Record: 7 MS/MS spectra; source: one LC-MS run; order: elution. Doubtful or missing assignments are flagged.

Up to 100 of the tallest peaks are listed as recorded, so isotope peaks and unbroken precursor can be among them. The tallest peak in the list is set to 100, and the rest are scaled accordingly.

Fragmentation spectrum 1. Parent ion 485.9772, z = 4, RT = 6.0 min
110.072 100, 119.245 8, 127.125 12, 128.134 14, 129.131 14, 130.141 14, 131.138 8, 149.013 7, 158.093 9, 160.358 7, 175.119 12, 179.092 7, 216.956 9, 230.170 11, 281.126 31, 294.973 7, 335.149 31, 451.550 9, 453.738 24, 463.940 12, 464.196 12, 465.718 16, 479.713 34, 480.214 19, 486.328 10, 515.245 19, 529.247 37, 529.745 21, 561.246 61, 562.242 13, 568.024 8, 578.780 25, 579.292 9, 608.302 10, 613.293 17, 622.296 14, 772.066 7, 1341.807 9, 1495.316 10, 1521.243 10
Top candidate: (tmt)-C(cam)RDC(cam)HVVSHPEC(cam)R
Match confidence: 99%
Other contenders: none
Error: +1.6 ppm
Protein match: Rac GTPase-activating protein 1 (RACGAP1, A0A8V0ZZZ3)
Organism: Gallus gallus
Explained peaks: immonium H at 110.07, reporter at 127.13, reporter at 128.13, reporter at 129.13, reporter at 130.14, reporter at 131.14, y1-NH3 at 158.09, y1 at 175.12, tag ion at 230.17, y4++ at 281.13, y2 at 335.15, y3 at 464.20, b5++ at 479.71, b5++ isotope at 480.21, b6++ at 529.25, b6++ isotope at 529.75, y4 at 561.25, b7++ at 578.78, b8-H2O++ at 613.29, b8++ at 622.30

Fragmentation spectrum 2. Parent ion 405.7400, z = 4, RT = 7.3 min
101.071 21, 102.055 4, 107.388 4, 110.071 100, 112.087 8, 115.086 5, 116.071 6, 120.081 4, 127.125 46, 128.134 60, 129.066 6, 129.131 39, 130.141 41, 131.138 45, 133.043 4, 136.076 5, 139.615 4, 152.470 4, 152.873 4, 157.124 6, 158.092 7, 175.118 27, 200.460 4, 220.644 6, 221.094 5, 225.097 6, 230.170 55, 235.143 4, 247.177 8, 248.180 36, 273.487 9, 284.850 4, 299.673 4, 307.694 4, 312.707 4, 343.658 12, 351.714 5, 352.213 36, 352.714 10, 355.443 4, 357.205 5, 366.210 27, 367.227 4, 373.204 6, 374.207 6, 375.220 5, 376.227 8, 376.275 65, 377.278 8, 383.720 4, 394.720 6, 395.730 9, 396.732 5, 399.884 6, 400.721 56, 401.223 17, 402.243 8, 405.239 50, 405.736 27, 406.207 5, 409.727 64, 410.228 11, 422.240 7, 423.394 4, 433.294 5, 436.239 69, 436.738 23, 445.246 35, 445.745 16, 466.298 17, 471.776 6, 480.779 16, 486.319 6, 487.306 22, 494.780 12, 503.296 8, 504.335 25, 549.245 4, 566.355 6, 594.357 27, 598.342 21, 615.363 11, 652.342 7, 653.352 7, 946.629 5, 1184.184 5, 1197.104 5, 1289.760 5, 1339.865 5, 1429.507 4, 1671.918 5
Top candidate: (tmt)-VHQHSAVQQK(tmt)
Match confidence: 98%
Other contenders: none
Error: -0.0 ppm
Protein match: Ubinuclein 2 (UBN2, A0A8V0YAW5)
Organism: Gallus gallus
Explained peaks: immonium Q at 101.07, immonium H at 110.07, reporter at 127.13, reporter at 128.13, reporter at 129.13, reporter at 130.14, reporter at 131.14, internal HS at 225.10, tag ion at 230.17, b5+++ at 273.49, b4-H2O++ at 357.21, b4++ at 366.21, y1 at 376.28, y1 isotope at 377.28, b5-H2O++ at 400.72, b5-H2O++ isotope at 401.22, precursor++++ at 405.74, b5++ at 409.73, b5++ isotope at 410.23, b6-H2O++ at 436.24, b6-H2O++ isotope at 436.74, b6++ at 445.25, b6++ isotope at 445.75, b2 at 466.30, y2-NH3 at 487.31, b7++ at 494.78, y2 at 504.34, a3 at 566.36, b3 at 594.36, y3-NH3 at 615.36

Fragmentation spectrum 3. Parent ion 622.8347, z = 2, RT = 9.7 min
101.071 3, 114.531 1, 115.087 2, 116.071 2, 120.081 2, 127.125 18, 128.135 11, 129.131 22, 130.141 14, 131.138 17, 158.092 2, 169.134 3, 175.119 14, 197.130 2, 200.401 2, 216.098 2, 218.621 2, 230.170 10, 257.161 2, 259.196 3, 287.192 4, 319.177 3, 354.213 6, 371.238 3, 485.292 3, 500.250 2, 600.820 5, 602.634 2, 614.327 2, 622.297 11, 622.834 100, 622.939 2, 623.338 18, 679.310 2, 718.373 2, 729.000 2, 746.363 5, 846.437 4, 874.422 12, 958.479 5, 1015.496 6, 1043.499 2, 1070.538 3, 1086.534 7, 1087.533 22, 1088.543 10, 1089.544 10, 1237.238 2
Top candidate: (tmt)-GPTC(cam)TQPVR
Match confidence: 65%
Other contenders: something unlisted, 35%
Explained peaks: immonium Q at 101.07, reporter at 127.13, reporter at 128.14, reporter at 129.13, reporter at 130.14, reporter at 131.14, y1-NH3 at 158.09, y1 at 175.12, tag ion at 230.17, y2-NH3 at 257.16, a1 at 259.20, b1 at 287.19, y3-NH3 at 354.21, y3 at 371.24, b3 at 485.29, precursor-NH3++ at 614.33, precursor++ at 622.83, precursor++ isotope at 623.34, a5 at 718.37, b5 at 746.36, a6 at 846.44, b6 at 874.42, y8 at 958.48, b8 at 1070.54

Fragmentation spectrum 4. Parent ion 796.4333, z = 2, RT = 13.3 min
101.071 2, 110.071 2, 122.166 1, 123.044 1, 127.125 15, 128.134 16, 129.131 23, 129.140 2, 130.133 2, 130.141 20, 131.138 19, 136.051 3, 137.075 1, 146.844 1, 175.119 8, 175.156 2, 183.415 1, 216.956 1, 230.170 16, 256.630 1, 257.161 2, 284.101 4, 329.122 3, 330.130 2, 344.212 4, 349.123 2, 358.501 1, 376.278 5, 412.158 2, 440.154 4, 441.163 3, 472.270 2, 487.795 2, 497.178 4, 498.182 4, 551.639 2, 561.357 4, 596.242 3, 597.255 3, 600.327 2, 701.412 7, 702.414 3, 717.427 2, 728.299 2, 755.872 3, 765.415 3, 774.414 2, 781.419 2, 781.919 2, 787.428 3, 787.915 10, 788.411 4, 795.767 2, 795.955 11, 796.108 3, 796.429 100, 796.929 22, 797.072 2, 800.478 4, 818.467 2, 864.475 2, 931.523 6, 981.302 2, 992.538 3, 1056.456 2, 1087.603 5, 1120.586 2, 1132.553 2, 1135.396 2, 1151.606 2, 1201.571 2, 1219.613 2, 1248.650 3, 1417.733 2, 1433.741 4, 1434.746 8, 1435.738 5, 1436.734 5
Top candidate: (tmt)-NQQSSTLGSSVVR
Match confidence: 90%
Other contenders: none
Error: -0.5 ppm
Protein match: Dedicator of cytokinesis 9 (DOCK9, A0A8V0XJ63)
Organism: Gallus gallus
Explained peaks: immonium Q at 101.07, reporter at 127.13, reporter at 128.13, reporter at 129.13, reporter at 129.14, reporter at 130.13, reporter at 130.14, reporter at 131.14, y1 at 175.12, tag ion at 230.17, y2-NH3 at 257.16, b1 at 344.21, b2 at 472.27, b3 at 600.33, y7 at 717.43, precursor-H2O++ at 787.43, precursor-NH3++ at 787.92, precursor-NH3++ isotope at 788.41, precursor++ at 796.43, precursor++ isotope at 796.93, y8-H2O at 800.48, y8 at 818.47, y10 at 992.54, y11 at 1120.59, b10 at 1219.61, y12 at 1248.65, b12 at 1417.73

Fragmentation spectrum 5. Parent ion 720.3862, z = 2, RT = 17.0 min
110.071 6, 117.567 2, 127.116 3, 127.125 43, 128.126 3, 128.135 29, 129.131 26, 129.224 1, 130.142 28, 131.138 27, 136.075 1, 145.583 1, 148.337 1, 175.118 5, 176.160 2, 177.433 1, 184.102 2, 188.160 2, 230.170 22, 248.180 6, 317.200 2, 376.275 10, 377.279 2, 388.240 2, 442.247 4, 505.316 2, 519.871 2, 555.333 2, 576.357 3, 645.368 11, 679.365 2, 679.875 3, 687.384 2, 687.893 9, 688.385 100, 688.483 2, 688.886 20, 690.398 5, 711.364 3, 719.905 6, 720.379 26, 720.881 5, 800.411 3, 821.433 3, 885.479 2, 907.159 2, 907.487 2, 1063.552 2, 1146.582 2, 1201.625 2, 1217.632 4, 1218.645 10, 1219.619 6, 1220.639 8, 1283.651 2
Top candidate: (tmt)-M(ox)ELMNAEK(tmt)
Match confidence: 90%
Other contenders: none
Error: +0.9 ppm
Explained peaks: reporter at 127.13, reporter at 128.13, reporter at 128.14, reporter at 129.13, reporter at 130.14, reporter at 131.14, tag ion at 230.17, y1 at 376.28, y1 isotope at 377.28, b2-CH4SO at 442.25, y2 at 505.32, b3-CH4SO at 555.33, y3 at 576.36, precursor-CH4SO++ at 688.39, precursor-CH4SO++ isotope at 688.89, y4 at 690.40, precursor-H2O++ at 711.36, precursor++ at 720.38, precursor++ isotope at 720.88, b5-CH4SO at 800.41, y5 at 821.43, y7 at 1063.55

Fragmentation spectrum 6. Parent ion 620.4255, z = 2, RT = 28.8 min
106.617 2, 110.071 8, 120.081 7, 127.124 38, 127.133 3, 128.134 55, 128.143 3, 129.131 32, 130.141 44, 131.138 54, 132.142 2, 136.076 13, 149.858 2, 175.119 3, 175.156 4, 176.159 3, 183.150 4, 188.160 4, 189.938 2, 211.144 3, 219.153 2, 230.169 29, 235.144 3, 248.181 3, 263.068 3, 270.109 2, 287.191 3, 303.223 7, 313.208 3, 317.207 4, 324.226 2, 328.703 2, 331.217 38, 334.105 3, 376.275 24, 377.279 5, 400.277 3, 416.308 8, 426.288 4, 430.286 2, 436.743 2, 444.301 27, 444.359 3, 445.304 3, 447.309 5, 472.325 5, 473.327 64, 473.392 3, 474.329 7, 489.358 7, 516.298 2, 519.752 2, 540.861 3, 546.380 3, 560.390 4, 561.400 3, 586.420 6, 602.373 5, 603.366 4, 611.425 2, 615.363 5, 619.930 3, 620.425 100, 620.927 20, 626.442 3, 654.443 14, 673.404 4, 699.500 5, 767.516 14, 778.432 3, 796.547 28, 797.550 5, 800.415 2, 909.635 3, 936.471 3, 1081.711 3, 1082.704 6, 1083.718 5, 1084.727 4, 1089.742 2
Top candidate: (tmt)-TLPLLPK(tmt)
Match confidence: 90%
Other contenders: none
Error: -0.3 ppm
Explained peaks: reporter at 127.12, reporter at 127.13, reporter at 128.13, reporter at 129.13, reporter at 130.14, reporter at 131.14, reporter isotope at 132.14, internal LP-CO at 183.15, internal LP at 211.14, tag ion at 230.17, a1 at 303.22, internal LPL at 324.23, b1 at 331.22, y1 at 376.28, y1 isotope at 377.28, a2 at 416.31, b2-H2O at 426.29, b2 at 444.30, b2 isotope at 445.30, y2 at 473.33, y2 isotope at 474.33, y3 at 586.42, precursor-H2O++ at 611.43, precursor++ at 620.43, precursor++ isotope at 620.93, a4 at 626.44, b4 at 654.44, y4 at 699.50, b5 at 767.52, y5 at 796.55, y5 isotope at 797.55, y6 at 909.64

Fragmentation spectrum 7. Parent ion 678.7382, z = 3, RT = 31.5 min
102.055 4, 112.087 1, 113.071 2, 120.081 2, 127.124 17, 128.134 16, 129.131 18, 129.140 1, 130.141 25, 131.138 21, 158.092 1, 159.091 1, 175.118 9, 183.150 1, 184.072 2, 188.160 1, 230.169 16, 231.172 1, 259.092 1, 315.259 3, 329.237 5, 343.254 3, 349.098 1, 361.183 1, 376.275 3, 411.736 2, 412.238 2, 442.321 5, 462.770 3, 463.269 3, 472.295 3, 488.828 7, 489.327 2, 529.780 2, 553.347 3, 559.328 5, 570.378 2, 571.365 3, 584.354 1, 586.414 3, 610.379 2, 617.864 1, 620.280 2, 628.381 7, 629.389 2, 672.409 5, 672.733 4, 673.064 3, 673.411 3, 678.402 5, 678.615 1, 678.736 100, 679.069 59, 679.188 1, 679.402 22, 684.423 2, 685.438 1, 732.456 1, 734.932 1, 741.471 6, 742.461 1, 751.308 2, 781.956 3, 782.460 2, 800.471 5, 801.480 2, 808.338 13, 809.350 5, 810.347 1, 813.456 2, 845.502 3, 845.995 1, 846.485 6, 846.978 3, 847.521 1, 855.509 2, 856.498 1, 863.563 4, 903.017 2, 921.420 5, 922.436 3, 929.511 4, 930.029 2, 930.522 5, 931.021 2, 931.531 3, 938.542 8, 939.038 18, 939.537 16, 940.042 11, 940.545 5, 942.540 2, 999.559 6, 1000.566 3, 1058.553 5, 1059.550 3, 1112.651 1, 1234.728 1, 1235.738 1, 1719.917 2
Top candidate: (tmt)-ELSLEQEAK(tmt)ATK(tmt)
Match confidence: 45%
Other contenders: (tmt)-LESLEQEAK(tmt)ATK(tmt), 5%; something unlisted, 50%
These differ by one swap of neighbours.
Explained peaks, assuming the first: immonium E at 102.06, reporter at 127.12, reporter at 128.13, reporter at 129.13, reporter at 129.14, reporter at 130.14, reporter at 131.14, tag ion at 230.17, tag ion isotope at 231.17, y1 at 376.28, b2 at 472.30, y5++ at 488.83, y5++ isotope at 489.33, y6++ at 553.35, b3 at 559.33, b4 at 672.41, precursor-H2O+++ at 672.73, precursor-H2O+++ isotope at 673.06, b4 isotope at 673.41, precursor+++ at 678.74, precursor+++ isotope at 679.07, precursor+++ 2nd isotope at 679.40, b9-H2O++ at 734.93, y10++ at 781.96, y10++ isotope at 782.46, b6 at 929.51, b6 isotope at 930.52, b6 2nd isotope at 931.53, b7 at 1058.55, b7 isotope at 1059.55
Another precursor seems to contribute: (tmt)-VIEGLNSGLLGMC(cam)VGER (3+, m/z 678.36): y1 at 175.12, y3 at 361.18, b2 at 442.32, b3 at 571.37, y5 at 620.28, b4 at 628.38, b5 at 741.47, y7 at 808.34, b6 at 855.51, y8 at 921.42, b7 at 942.54, b8 at 999.56, b9 at 1112.65

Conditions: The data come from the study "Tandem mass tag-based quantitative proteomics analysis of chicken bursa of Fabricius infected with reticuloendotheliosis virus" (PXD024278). In terms of species, the sample is from Gallus gallus. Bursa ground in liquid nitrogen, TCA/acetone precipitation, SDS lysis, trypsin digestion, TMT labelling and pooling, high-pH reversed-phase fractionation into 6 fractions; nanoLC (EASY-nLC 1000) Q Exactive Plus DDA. Sample details: strain: specific-pathogen-free chicken; material: bursa of Fabricius; fraction: 8. Digestion was done with trypsin. The measurements used Q Exactive Plus as the mass spectrometer and HCD for fragmentation.